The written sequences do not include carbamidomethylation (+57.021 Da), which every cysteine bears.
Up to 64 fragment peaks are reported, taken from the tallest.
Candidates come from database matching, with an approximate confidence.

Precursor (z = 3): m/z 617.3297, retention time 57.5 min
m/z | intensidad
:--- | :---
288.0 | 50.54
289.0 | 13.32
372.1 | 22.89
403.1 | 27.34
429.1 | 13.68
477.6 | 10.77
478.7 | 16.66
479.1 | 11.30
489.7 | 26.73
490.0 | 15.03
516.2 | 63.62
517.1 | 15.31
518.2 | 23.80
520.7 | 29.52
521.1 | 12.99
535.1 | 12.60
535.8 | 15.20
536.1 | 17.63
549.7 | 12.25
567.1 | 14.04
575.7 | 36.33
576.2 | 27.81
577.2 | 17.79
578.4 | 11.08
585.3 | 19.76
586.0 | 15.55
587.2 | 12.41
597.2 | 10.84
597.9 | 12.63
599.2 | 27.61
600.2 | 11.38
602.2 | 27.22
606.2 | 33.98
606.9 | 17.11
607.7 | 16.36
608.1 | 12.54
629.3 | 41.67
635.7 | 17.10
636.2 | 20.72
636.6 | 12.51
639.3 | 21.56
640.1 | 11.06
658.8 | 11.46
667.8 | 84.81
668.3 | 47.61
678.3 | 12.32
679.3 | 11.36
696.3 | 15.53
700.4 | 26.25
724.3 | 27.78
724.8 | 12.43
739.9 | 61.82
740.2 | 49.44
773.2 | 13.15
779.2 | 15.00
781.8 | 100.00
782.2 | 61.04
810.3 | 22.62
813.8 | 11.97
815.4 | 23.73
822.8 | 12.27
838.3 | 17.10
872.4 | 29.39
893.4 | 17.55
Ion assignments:
mz,ion
288.0,y2
403.1,y3
516.2,y4
629.3,y5
700.4,y6
815.4,y7
872.4,y8
520.7,y10^2
606.2,y13^2
739.9,y16^2
372.1,b4
639.3,b7
696.3,b8
810.3,b10
489.7,b12^2
518.2,b13^2
575.7,b14^2
667.8,b16^2
724.3,b17^2
781.8,b18^2
838.3,b19^2
678.3,b8-18
517.1,y4 iso1
640.1,b7 iso1
Leading candidate: GKGEPGIGGGPAGDALIDIR
Reliability: confident, 98%
Monoisotopic mass: 1848.9694 Da | Mass error: -1.1 ppm | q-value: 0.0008 | Order not fixed by the main ion series: G1-E4, P5-I7, P11-A12

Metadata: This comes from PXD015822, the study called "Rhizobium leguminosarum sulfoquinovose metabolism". The material is from Rhizobium cf. leguminosarum. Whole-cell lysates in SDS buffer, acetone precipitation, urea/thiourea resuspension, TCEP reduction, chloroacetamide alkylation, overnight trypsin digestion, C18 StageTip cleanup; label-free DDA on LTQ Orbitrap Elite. Recorded for this sample: material: whole cell lysate; treatment: sulfoquinovose. Enzymatic digestion was performed using trypsin. Setup: LTQ Orbitrap Elite, CID. Low-resolution MS/MS; allow 0.5 m/z on fragment masses.